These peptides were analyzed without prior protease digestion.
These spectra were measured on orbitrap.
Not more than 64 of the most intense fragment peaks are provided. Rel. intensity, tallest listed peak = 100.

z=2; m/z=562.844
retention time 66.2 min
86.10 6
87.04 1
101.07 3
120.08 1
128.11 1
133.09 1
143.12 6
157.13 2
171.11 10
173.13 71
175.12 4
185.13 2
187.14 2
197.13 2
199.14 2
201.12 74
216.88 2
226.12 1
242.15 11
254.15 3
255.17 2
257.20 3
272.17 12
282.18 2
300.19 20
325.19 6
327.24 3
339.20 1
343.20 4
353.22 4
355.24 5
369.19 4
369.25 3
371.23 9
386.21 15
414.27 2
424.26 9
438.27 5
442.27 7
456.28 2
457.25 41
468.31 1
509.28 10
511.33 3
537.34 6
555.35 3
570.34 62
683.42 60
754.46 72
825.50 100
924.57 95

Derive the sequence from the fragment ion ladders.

From precursor m/z 562.844 and charge 2+, the neutral mass comes to 1123.673 Da.

y-ion series, C-terminus onward, starting at 19.018 (water plus a proton):
y1 175.12: +156.10 = R
y2 272.17: +97.05 = P
y3 386.21: +114.04 = N
y4 457.25: +71.04 = A
y5 570.34: +113.09 = L/I
y6 683.42: +113.08 = L/I
y7 754.46: +71.04 = A
y8 825.50: +71.04 = A
y9 924.57: +99.07 = V
From the last y ion to the whole peptide (MH+): 200.11 = a gap that fits L/I + S, or T + V (order open)

The b-ion series, read from the N-terminus, with a start of 1.007 (one proton):
b2 201.12: +200.11 = a gap that fits L/I + S, or T + V (order open)
b3 300.19: +99.07 = V
b4 371.23: +71.04 = A
b5 442.27: +71.04 = A
b6 555.35: +113.08 = L/I

These singly charged ions give only part of the sequence: [gap 200.11]VAALLANPR. Mass does not tell L from I, so L stands for either.

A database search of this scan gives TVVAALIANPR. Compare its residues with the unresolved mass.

TV weighs 200.116, for the gap of 200.11.
The peptide's calculated mass is 1123.671 Da.

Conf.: 0.99
Explained peaks: [(175.12, "y1 +R"), (272.17, "y2 +P"), (386.21, "y3 +N"), (457.25, "y4 +A"), (570.34, "y5 +I"), (683.42, "y6 +L"), (754.46, "y7 +A"), (825.50, "y8 +A"), (924.57, "y9 +V"), (201.12, "b2 +TV"), (300.19, "b3 +V"), (371.23, "b4 +A"), (442.27, "b5 +A"), (555.35, "b6 +L"), (369.19, "y3-NH3"), (282.18, "b3-H2O"), (353.22, "b4-H2O"), (424.26, "b5-H2O"), (537.34, "b6-H2O"), (173.13, "a2"), (414.27, "a5"), (143.12, "int(VA-CO)"), (157.13, "int(AL-CO)"), (171.11, "int(VA)"), (185.13, "int(AL)"), (199.14, "int(VV)"), (242.15, "int(VAA)"), (355.24, "int(VAAL)"), (369.25, "int(AALI)"), (86.10, "immonium L/I")]